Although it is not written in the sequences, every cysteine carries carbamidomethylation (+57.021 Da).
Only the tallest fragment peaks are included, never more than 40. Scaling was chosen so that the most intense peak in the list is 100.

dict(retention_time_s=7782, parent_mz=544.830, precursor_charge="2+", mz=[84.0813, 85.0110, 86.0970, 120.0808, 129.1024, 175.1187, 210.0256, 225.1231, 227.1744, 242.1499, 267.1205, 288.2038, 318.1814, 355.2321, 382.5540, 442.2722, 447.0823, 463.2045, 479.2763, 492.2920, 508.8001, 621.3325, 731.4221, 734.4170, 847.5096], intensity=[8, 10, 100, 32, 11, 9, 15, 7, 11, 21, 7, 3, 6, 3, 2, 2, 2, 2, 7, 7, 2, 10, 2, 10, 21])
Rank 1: IQLLEFGLR 99%
PTMs: none
Molecular formula: C51H85N13O13
Calculated mass: 1087.6390 Da
Bonds covered: 6 of 8
From protein: Nicotinate phosphoribosyltransferase (nprt-1, Q95XX1)
Protein positions: 178-186
Precursor neutral mass: 1087.645 Da
Marked peaks:
86.0970  imm(L/I)
120.0808  imm(F)
242.1499  b2
847.5096  y7
227.1744  internal-LL
621.3325  y5
734.4170  y6
175.1187  y1
492.2920  y4
479.2763  y8-18^2
225.1231  b2-17
318.1814  internal-FGL
288.2038  y2
355.2321  b3

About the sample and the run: organism=Caenorhabditis elegans. The sample: material: whole worms; extract: tryptic digest of worm lysate. The peptides result from digestion with trypsin. MS/MS acquired on Q Exactive.